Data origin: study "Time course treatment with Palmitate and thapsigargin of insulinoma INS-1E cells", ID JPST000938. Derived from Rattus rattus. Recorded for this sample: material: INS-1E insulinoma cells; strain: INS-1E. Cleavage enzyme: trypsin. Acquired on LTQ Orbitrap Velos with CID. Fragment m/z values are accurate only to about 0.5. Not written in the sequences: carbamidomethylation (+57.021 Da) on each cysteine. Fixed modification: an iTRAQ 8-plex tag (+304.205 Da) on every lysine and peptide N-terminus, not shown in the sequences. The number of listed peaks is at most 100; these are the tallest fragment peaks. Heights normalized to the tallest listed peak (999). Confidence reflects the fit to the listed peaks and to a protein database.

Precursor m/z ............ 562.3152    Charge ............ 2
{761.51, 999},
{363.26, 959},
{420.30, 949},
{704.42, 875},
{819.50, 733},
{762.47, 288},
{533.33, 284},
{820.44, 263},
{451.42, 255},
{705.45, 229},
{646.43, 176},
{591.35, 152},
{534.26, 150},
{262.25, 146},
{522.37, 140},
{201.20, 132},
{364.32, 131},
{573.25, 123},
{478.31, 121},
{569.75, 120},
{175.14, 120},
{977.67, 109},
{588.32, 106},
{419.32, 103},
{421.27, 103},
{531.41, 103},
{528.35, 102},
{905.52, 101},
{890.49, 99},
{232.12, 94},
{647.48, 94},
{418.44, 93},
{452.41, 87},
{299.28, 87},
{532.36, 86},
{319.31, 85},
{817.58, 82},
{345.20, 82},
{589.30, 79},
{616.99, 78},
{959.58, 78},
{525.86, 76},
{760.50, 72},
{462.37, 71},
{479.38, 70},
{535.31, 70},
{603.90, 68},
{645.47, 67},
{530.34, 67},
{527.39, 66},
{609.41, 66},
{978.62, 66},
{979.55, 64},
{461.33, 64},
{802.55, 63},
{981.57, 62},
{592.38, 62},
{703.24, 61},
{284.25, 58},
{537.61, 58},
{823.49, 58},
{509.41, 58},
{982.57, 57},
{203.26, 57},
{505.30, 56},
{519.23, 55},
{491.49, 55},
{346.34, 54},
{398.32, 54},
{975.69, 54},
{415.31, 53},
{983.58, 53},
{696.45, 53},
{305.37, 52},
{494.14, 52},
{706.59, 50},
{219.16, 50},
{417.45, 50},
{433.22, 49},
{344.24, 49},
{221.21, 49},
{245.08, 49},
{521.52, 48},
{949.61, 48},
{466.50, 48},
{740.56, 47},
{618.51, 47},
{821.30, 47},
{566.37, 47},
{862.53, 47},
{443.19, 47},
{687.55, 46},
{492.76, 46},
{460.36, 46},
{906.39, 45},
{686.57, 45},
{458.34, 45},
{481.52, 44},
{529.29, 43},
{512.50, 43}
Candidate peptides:
- DLLDTSR 0.99
Mods: only the fixed ones
Elemental formula: C40[13C]7H82N13[15N]O17
Calculated mass: 1122.6188 Da
Mass error: -2.6 ppm
Backbone bonds with an ion: 6 of 6
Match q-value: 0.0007
Neutral mass: 1122.616 Da
Residues the ladder does not order: none
Fragment ions: 175.14 [y1]; 262.25 [y2]; 363.26 [y3]; 478.31 [y4]; 591.35 [y5]; 704.42 [y6]; 420.30 [b1]; 533.33 [b2]; 646.43 [b3]; 761.51 [b4]; 862.53 [b5]; 949.61 [b6]; 345.20 [y3-H2O]; 460.36 [y4-H2O]; 505.30 [a2]; 618.51 [a3]; 364.32 [y3 13C]; 421.27 [b1 13C]; 592.38 [y5 13C]; 647.48 [b3 13C]; 705.45 [y6 13C]; 762.47 [b4 13C]